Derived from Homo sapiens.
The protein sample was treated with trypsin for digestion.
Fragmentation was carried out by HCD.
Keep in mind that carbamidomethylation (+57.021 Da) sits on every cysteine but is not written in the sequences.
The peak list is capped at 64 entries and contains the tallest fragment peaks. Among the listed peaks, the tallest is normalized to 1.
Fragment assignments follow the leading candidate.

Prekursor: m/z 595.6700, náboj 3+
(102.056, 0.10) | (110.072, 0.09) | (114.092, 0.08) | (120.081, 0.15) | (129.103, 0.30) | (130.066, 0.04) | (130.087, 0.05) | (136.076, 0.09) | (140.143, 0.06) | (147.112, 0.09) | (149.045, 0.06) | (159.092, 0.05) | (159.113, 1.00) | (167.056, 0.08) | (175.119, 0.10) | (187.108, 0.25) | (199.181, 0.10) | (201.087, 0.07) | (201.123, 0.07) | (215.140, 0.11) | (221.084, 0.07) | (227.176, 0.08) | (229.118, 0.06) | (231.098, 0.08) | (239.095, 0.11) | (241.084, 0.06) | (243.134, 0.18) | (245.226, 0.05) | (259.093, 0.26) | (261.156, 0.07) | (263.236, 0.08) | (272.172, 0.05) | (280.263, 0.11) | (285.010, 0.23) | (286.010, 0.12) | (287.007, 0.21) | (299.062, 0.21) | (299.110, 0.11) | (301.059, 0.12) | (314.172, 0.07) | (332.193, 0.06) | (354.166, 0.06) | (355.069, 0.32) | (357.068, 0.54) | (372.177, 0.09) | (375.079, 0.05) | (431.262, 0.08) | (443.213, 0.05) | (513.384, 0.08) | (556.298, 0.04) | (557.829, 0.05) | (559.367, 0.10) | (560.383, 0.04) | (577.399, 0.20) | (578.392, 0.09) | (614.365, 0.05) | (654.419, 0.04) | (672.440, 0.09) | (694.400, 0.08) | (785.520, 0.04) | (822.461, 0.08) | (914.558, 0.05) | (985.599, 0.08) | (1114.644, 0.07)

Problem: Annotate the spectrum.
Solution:
mz,ion
147.112,y1 +K
261.156,y2 +N
332.193,y3 +A
431.262,y4 +V
672.440,y6 +LK
785.520,y7 +L
914.558,y8 +E
985.599,y9 +A
1114.644,y10 +E
557.829,y10++
614.365,y11++ +L
187.108,b2 +SV
129.103,y1-H2O
130.087,y1-NH3
159.113,a2
314.172,LEA internal
354.166,EEL-H2O internal
372.177,EEL internal
443.213,LEAE internal
102.056,imm(E)

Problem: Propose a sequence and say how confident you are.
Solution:
* SVEELLEAELLKVANK [0.99]

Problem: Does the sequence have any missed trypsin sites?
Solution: Cleavage was missed after K12, for a total of 1.

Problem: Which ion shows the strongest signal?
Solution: m/z 159.113 is due to a2, that is, the first 2 residues (SV), charge 1+, minus CO.

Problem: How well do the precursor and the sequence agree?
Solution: The computed m/z is 595.6717; the error is therefore -2.8 ppm.